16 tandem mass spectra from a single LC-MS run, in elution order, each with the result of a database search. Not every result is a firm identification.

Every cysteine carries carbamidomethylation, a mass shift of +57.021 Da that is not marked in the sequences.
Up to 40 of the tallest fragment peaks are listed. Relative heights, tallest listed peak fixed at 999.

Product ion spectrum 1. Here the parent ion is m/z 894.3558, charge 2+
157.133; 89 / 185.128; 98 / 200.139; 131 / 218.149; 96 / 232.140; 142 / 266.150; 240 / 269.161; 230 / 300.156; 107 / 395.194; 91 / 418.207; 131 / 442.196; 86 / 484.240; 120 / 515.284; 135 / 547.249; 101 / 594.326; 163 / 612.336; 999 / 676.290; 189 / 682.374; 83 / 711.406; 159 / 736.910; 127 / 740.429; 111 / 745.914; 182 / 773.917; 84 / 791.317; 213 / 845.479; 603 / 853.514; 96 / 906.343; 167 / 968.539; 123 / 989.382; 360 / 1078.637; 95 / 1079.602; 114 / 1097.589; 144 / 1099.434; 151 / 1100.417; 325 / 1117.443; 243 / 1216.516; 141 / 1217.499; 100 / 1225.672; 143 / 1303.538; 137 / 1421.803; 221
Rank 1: IADSSVQT[+79.9663]DDEEGEGR (prob. 0.99)
Identified fragments:
m/z 157.13: a2+
m/z 185.13: b2+
m/z 232.14: y2+
m/z 300.16: b3+
m/z 418.21: y4+
m/z 547.25: y5+
m/z 676.29: y6+
m/z 791.32: y7+
m/z 906.34: y8+
m/z 989.38: y9-H3PO4+
m/z 1117.44: y10-H3PO4+
m/z 1216.52: y11-H3PO4+
m/z 1303.54: y12-H3PO4+

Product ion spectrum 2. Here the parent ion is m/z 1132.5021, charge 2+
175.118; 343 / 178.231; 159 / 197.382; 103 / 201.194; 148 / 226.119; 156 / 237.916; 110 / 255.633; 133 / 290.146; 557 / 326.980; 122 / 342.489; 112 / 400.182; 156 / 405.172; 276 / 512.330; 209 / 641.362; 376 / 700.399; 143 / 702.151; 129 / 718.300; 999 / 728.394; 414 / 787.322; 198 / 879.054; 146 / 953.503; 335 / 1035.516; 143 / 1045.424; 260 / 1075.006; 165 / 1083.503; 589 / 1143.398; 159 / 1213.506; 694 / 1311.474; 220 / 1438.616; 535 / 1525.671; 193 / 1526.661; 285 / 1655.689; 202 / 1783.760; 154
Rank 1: KLAAGAESPQPASGNS[+79.9663]PSEDDR (prob. 0.90)
Identified fragments:
m/z 175.12: y1+
m/z 226.12: internal PQ
m/z 290.15: y2+
m/z 405.17: y3+
m/z 641.36: b7+
m/z 700.40: a8+
m/z 718.30: y6+
m/z 728.39: b8+
m/z 787.32: y7-H3PO4+
m/z 953.50: b10+
m/z 1045.42: b21++
m/z 1083.50: precursor-H3PO4++
m/z 1143.40: y10+
m/z 1213.51: y12-H3PO4+
m/z 1311.47: y12+
m/z 1438.62: y14-H3PO4+

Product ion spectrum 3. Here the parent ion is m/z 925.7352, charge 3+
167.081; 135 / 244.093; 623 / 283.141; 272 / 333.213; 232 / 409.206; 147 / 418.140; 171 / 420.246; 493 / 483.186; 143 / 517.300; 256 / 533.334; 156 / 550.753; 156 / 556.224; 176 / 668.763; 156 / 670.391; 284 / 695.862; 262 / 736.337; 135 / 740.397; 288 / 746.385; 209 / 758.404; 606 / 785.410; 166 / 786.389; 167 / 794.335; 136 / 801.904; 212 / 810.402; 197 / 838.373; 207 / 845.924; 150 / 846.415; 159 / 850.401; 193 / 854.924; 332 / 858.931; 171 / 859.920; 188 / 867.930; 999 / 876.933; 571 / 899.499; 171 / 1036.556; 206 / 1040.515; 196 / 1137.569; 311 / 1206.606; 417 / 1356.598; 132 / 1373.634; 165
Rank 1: GAHAHS[+79.9663]GPTSAGSSSVPS[+79.9663]PGQPGSPSVSK (prob. 0.20); else GAHAHSGPTS[+79.9663]AGSSSVPS[+79.9663]PGQPGSPSVSK (prob. 0.15); else GAHAHSGPTSAGS[+79.9663]SSVPS[+79.9663]PGQPGSPSVSK (prob. 0.15); else GAHAHSGPT[+79.9663]SAGSSSVPS[+79.9663]PGQPGSPSVSK (prob. 0.10)
Positional isomers that this scan does not fully resolve.
Identified fragments for the leading candidate:
m/z 283.14: internal PGQ
m/z 333.21: y3+
m/z 420.25: y4+
m/z 483.19: b10-H2O++
m/z 517.30: y5+
m/z 550.75: b13-H3PO4++
m/z 556.22: b12++
m/z 740.40: y8-H2O+
m/z 758.40: y8+
m/z 1206.61: y13-H3PO4+
m/z 1373.63: b16-H3PO4+

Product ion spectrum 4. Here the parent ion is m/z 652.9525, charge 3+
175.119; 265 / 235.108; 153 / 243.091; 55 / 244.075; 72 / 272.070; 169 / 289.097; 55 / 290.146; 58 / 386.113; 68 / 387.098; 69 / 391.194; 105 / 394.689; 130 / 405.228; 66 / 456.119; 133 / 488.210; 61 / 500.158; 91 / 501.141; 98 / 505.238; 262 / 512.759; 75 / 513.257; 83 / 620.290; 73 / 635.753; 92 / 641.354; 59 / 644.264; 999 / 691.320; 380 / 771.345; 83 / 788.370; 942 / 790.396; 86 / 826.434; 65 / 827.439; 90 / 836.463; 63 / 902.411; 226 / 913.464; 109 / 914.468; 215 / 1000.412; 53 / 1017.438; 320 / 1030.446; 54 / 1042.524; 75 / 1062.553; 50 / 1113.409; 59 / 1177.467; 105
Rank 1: EKGQTT[+79.9663]PDTEVADDVGSK (prob. 0.40); else EKGQT[+79.9663]TPDTEVADDVGSK (prob. 0.15)
Positional isomers that this scan does not fully resolve.
Identified fragments for the leading candidate:
m/z 620.29: y6+
m/z 691.32: y7+
m/z 790.40: y8+
m/z 902.41: y9-NH3+
Probable second peptide in the scan: QCDNPWNTDR (2+), giving y1+ 175.12, b2+ 289.10, y2+ 290.15, y3+ 391.19, y4+ 505.24, y6+ 788.37, y8+ 1017.44, y9+ 1177.47

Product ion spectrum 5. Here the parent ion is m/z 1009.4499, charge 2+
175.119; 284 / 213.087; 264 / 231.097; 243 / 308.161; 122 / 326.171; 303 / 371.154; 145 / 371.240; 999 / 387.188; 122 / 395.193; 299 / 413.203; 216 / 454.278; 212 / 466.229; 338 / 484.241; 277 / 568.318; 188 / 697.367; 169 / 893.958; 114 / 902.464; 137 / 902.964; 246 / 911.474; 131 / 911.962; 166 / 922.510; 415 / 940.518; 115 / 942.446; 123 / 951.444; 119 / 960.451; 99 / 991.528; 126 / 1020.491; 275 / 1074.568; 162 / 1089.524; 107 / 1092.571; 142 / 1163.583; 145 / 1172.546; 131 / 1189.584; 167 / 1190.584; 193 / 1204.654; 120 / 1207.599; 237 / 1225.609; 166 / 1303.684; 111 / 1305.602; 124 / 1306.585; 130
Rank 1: ETISAIDTS[+79.9663]PKENT[+79.9663]PVR (prob. 0.98)
Identified fragments:
m/z 175.12: y1+
m/z 213.09: b2-H2O+
m/z 231.10: b2+
m/z 326.17: b3-H2O+
m/z 371.24: y3+
m/z 387.19: internal SAID
m/z 413.20: b4-H2O+
m/z 454.28: y4-H3PO4+
m/z 484.24: b5-H2O+
m/z 568.32: y5-H3PO4+
m/z 697.37: y6-H3PO4+
m/z 922.51: y8-H3PO4+
m/z 960.45: precursor-H3PO4++
m/z 1020.49: y8+
m/z 1089.52: y9-H3PO4+
m/z 1305.60: y11-H3PO4+

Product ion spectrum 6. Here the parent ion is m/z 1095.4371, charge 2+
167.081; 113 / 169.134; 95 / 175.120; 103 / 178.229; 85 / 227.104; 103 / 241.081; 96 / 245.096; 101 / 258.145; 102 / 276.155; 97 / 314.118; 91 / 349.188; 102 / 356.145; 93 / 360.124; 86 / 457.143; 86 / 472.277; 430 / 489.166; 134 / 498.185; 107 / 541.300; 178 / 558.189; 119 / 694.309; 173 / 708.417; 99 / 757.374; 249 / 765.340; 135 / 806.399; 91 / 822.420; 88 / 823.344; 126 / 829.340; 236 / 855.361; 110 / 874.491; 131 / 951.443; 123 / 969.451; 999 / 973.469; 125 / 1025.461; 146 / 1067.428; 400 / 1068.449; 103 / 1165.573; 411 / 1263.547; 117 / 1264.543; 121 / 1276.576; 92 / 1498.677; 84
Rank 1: ASLS[+79.9663]PM[+15.9949]DEPVPDSES[+79.9663]PVEK (prob. 0.75); else AS[+79.9663]LSPM[+15.9949]DEPVPDSES[+79.9663]PVEK (prob. 0.10)
Positional isomers that this scan does not fully resolve.
Identified fragments for the leading candidate:
m/z 227.10: internal EP
m/z 245.10: internal PM[+15.9949]
m/z 258.15: y2-H2O+
m/z 276.16: y2+
m/z 360.12: internal PM[+15.9949]D
m/z 472.28: y4+
m/z 489.17: internal PM[+15.9949]DE
m/z 541.30: y5-H3PO4+
m/z 757.37: y7-H3PO4+
m/z 829.34: b8-H3PO4+
m/z 969.45: y9-H3PO4+
m/z 1025.46: b10-H3PO4+
m/z 1067.43: y9+
m/z 1165.57: y11-H3PO4+
m/z 1263.55: y11+
m/z 1264.54: y11+ M+1

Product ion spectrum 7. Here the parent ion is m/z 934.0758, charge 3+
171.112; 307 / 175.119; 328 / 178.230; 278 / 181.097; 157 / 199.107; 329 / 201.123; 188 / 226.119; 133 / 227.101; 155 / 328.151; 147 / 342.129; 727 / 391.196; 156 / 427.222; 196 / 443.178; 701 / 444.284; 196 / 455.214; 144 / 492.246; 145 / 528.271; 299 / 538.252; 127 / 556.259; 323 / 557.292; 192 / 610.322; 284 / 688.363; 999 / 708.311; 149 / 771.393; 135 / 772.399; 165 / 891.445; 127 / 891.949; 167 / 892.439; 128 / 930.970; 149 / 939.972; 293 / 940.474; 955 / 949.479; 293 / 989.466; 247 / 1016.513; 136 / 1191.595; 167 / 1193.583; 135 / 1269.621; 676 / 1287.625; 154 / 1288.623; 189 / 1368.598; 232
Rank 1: TPEDIST[+79.9663]PPEGTKPCLQT[+79.9663]PVTSER (prob. 0.85); else TPEDIS[+79.9663]TPPEGTKPCLQT[+79.9663]PVTSER (prob. 0.15)
Positional isomers that this scan does not fully resolve.
Identified fragments for the leading candidate:
m/z 171.11: a2+
m/z 175.12: y1+
m/z 181.10: b2-H2O+
m/z 199.11: b2+
m/z 201.12: internal IS
m/z 227.10: internal PE
m/z 328.15: b3+
m/z 342.13: internal PED
m/z 391.20: y3+
m/z 443.18: b4+
m/z 455.21: internal PEDI
m/z 492.25: y4+
m/z 538.25: b5-H2O+
m/z 556.26: b5+
m/z 610.32: internal PPEGTK
m/z 688.36: y6+
m/z 708.31: b13-H2O++
m/z 771.39: y7-H3PO4+
m/z 891.45: y16-H3PO4++
m/z 891.95: y16-H3PO4++ M+1
m/z 939.97: y17-H3PO4++
m/z 1269.62: y11-H3PO4+

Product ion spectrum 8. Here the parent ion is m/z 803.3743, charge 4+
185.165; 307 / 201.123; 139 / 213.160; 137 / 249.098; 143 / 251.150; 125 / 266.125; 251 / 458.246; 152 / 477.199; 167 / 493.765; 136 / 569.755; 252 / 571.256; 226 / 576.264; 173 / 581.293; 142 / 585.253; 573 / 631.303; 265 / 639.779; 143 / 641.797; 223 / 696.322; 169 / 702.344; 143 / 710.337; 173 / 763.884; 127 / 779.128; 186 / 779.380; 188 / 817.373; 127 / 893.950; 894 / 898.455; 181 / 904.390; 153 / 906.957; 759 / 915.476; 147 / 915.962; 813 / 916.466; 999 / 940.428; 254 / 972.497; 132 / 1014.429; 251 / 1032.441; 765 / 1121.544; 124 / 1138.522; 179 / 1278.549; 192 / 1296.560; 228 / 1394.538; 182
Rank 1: HQETYGSTQHLPYS[+79.9663]EVVTSAPGTMTRPR (prob. 0.55); else HQETYGSTQHLPYSEVVTS[+79.9663]APGTMTRPR (prob. 0.20); else HQETYGSTQHLPYSEVVT[+79.9663]SAPGTMTRPR (prob. 0.15)
Positional isomers that this scan does not fully resolve.
Identified fragments for the leading candidate:
m/z 249.10: b2-NH3+
m/z 266.13: b2+
m/z 458.25: y8++
m/z 493.77: y9++
m/z 585.25: b10++
m/z 641.80: b11++
m/z 898.46: y8-NH3+
m/z 904.39: b8+
m/z 915.96: y17-H3PO4++
m/z 916.47: y17-H3PO4++ M+1
m/z 1014.43: b9-H2O+
m/z 1032.44: b9+

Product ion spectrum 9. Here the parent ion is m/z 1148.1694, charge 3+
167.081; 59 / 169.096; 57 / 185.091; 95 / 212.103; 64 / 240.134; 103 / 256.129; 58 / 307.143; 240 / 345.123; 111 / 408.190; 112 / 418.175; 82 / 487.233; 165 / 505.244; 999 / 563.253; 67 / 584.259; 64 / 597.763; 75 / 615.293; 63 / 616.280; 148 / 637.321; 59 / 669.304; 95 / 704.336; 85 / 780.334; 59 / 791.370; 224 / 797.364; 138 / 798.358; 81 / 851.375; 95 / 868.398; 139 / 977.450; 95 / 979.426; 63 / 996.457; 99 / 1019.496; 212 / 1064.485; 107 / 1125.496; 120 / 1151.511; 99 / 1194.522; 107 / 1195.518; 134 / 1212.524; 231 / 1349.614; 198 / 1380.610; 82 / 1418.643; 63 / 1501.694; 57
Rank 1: CPSPNLQAQESPAAATTTTS[+79.9663]PTSSWSAQPTCK (prob. 0.85)
Identified fragments:
m/z 167.08: internal PS-H2O
m/z 169.10: internal PA
m/z 185.09: internal PS
m/z 212.10: internal PN
m/z 240.13: internal PAA
m/z 256.13: internal SPA
m/z 307.14: y2+
m/z 345.12: b3+
m/z 408.19: y3+
m/z 487.23: y4-H2O+
m/z 505.24: y4+
m/z 615.29: y5-H2O+
m/z 616.28: y5-NH3+
m/z 669.30: b6+
m/z 704.34: y6+
m/z 780.33: b7-NH3+
m/z 791.37: y7+
m/z 797.36: b7+
m/z 851.38: b8-NH3+
m/z 868.40: b8+
m/z 977.45: y8+
m/z 979.43: b9-NH3+
m/z 996.46: b9+
m/z 1064.49: y9+
m/z 1125.50: b10+
m/z 1151.51: y10+
m/z 1194.52: b11-H2O+
m/z 1195.52: b11-H2O+ M+1
m/z 1212.52: b11+
m/z 1349.61: y12+
m/z 1380.61: b13+
m/z 1418.64: y13-H3PO4+

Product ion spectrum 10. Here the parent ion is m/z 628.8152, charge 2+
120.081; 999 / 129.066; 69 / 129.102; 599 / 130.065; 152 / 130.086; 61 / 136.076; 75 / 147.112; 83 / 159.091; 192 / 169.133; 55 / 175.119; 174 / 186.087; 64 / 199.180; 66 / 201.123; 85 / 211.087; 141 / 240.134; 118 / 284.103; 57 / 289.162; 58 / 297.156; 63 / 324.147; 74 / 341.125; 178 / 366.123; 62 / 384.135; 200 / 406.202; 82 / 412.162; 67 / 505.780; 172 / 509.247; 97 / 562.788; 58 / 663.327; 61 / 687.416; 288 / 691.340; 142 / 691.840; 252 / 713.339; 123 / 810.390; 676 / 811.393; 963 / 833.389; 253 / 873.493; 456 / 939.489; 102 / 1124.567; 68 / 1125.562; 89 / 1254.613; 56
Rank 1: DMHWSLLAQR (prob. 0.90)
Identified fragments:
m/z 159.09: imm(W)
m/z 175.12: y1+
m/z 366.12: b3-H2O+
m/z 384.14: b3+
m/z 505.78: y8++
m/z 562.79: y9-NH3++
m/z 687.42: y6+
m/z 873.49: y7+
m/z 1124.57: y9-NH3+
m/z 1125.56: y9-NH3+ M+1

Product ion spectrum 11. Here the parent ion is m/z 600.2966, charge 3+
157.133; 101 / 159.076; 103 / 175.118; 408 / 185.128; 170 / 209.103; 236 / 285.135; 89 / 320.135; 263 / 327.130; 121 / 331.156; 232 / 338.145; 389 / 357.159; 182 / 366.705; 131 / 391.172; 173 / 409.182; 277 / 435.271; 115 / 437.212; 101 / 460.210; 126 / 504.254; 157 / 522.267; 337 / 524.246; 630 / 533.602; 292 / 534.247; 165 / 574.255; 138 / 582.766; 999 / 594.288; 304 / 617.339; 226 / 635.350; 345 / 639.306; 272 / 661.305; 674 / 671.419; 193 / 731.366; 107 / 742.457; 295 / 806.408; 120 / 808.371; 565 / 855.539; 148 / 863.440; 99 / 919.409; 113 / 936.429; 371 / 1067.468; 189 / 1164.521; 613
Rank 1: EAHAILPMQFHSFDR (prob. 0.99)
Identified fragments:
m/z 157.13: internal AI-CO
m/z 175.12: y1+
m/z 185.13: internal AI
m/z 209.10: internal AH
m/z 285.14: internal FH
m/z 320.14: b3-H2O+
m/z 331.16: y5++
m/z 338.15: b3+
m/z 357.16: internal PMQ
m/z 366.71: b7++
m/z 391.17: b4-H2O+
m/z 409.18: b4+
m/z 435.27: internal HAIL
m/z 437.21: y3+
m/z 460.21: y7-NH3++
m/z 504.25: b5-H2O+
m/z 522.27: b5+
m/z 524.25: y4+
m/z 533.60: y13+++
m/z 574.26: y9-NH3++
m/z 582.77: y9++
m/z 594.29: precursor-H2O+++
m/z 617.34: b6-H2O+
m/z 635.35: b6+
m/z 639.31: y10++
m/z 661.31: y5+
m/z 731.37: y12++
m/z 808.37: y6+
m/z 863.44: b8+
m/z 919.41: y7-NH3+
m/z 936.43: y7+
m/z 1067.47: y8+
m/z 1164.52: y9+

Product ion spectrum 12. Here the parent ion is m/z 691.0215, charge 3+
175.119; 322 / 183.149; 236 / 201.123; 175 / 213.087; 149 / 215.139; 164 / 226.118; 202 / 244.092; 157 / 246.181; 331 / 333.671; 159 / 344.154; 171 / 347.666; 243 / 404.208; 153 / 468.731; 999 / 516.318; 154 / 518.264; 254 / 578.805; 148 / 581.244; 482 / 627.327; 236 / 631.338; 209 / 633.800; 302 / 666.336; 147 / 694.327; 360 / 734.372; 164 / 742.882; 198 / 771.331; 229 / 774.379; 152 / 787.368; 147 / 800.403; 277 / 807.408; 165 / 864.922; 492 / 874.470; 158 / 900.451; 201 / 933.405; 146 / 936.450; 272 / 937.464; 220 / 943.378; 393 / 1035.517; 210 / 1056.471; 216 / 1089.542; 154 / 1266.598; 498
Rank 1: SPMHRVTVQEVLT[+79.9663]QLPR (prob. 0.85)
Identified fragments:
m/z 175.12: y1+
m/z 347.67: y5++
m/z 404.21: y6++
m/z 518.26: y8++
m/z 694.33: y5+
m/z 807.41: y6+
m/z 900.45: b15++
m/z 1035.52: y8+

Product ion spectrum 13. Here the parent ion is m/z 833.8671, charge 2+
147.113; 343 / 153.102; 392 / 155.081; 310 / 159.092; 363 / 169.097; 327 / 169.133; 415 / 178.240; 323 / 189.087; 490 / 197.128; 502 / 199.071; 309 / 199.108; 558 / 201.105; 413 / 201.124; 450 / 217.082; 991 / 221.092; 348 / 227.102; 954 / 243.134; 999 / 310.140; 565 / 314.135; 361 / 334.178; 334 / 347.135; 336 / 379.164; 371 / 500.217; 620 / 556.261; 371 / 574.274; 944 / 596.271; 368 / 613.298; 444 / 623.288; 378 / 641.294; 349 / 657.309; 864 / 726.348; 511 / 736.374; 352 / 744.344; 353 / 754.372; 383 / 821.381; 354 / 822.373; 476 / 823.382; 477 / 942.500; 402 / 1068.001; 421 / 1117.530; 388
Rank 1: YGSGYLLAST[+79.9663]PESEL (prob. 0.70); else YGSGYLLAS[+79.9663]TPESEL (prob. 0.15); else YGSGYLLASTPES[+79.9663]EL (prob. 0.05)
Positional isomers that this scan does not fully resolve.
Identified fragments for the leading candidate:
m/z 221.09: b2+
m/z 243.13: y2-H2O+
m/z 314.14: internal PES
m/z 334.18: internal GYL
m/z 347.14: b4-H2O+
m/z 556.26: y5-H2O+
m/z 574.27: y5+
m/z 613.30: a6+
m/z 623.29: b6-H2O+
m/z 641.29: b6+
m/z 657.31: y6-H3PO4+
m/z 736.37: b7-H2O+
m/z 744.34: y7-H3PO4+
m/z 754.37: b7+

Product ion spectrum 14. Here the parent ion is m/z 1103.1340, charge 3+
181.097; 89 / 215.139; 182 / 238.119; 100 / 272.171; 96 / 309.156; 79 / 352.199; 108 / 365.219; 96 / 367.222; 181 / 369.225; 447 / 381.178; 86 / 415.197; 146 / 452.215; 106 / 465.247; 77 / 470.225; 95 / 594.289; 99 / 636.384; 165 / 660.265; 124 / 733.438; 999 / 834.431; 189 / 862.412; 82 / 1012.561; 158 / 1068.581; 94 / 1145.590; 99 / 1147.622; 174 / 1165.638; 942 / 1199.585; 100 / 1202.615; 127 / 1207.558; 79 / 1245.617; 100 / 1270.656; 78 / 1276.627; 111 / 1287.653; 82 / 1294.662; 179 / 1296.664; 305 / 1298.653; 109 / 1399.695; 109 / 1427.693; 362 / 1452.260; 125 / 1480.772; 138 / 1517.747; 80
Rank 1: S[+79.9663]MSSSPWMPQDGFDPSDYAEPMDAVVKPR (prob. 0.30); else SMSSS[+79.9663]PWMPQDGFDPSDYAEPMDAVVKPR (prob. 0.10); else SMSSSPWMPQDGFDPS[+79.9663]DYAEPMDAVVKPR (prob. 0.05)
Positional isomers that this scan does not fully resolve.
Identified fragments for the leading candidate:
m/z 272.17: y2+
m/z 1012.56: y9+

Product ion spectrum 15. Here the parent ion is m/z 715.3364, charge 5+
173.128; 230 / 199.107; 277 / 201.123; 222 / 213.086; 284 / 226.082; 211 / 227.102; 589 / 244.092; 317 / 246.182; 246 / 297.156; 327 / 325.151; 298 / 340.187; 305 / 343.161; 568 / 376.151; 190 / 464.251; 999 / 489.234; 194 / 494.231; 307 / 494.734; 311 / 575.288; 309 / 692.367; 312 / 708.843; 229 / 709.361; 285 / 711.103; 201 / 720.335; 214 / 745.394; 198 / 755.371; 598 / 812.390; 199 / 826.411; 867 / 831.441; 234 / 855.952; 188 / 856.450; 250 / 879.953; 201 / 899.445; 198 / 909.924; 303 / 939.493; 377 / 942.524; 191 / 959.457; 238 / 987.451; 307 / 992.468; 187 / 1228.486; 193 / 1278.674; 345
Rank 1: ENVFPGSTTRTFCGTPDY[+79.9663]IAPEIIAYQPYGK (prob. 0.45); else ENVFPGSTTRTFCGT[+79.9663]PDYIAPEIIAYQPYGK (prob. 0.20); else ENVFPGS[+79.9663]TTRTFCGTPDYIAPEIIAYQPYGK (prob. 0.10); else ENVFPGSTTRT[+79.9663]FCGTPDYIAPEIIAYQPYGK (prob. 0.05)
Positional isomers that this scan does not fully resolve.
Identified fragments for the leading candidate:
m/z 199.11: internal TP
m/z 213.09: internal PD
m/z 226.08: b2-H2O+
m/z 227.10: internal PE
m/z 244.09: b2+
m/z 325.15: b3-H2O+
m/z 340.19: internal PEI
m/z 343.16: b3+
m/z 464.25: y4+
m/z 575.29: y5-NH3+
m/z 755.37: y6+
m/z 826.41: y7+
m/z 939.49: y8+
m/z 959.46: y16++
m/z 1278.67: y11+

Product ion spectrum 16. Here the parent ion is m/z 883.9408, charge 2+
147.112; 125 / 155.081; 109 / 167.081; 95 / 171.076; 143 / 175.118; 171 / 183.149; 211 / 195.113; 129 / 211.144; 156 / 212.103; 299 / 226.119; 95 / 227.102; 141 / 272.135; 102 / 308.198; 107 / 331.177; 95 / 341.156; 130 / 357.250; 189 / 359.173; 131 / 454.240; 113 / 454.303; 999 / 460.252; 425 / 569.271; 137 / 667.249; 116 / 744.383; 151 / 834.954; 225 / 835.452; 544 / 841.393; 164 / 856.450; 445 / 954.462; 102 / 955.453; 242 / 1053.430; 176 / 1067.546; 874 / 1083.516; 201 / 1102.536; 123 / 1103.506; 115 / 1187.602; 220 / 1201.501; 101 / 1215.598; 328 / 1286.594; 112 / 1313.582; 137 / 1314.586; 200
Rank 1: RDS[+79.9663]LDLASDFLPPIK (prob. 0.99)
Identified fragments:
m/z 147.11: y1+
m/z 272.14: b2+
m/z 308.20: internal LPP
m/z 341.16: b3-H3PO4+
m/z 357.25: y3+
m/z 454.24: b4-H3PO4+
m/z 454.30: y4+
m/z 569.27: b5-H3PO4+
m/z 667.25: b5+
m/z 834.95: precursor-H3PO4++
m/z 955.45: b9-H3PO4+
m/z 1053.43: b9+
m/z 1102.54: b10-H3PO4+
m/z 1215.60: b11-H3PO4+
m/z 1313.58: b11+
m/z 1314.59: b11+ M+1

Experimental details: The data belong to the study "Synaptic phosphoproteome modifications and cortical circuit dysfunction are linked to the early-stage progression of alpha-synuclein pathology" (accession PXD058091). Organism(s): Mus musculus. The sample: strain: C57; material: sensorimotor cortex homogenate; treatment: alpha-synuclein preformed fibrils; time: 3 months post-injection; extract: phosphopeptide enrichment (PolyMAC). Enzyme used for proteolysis: trypsin. Fragmentation by HCD; spectra measured on Orbitrap Fusion Lumos.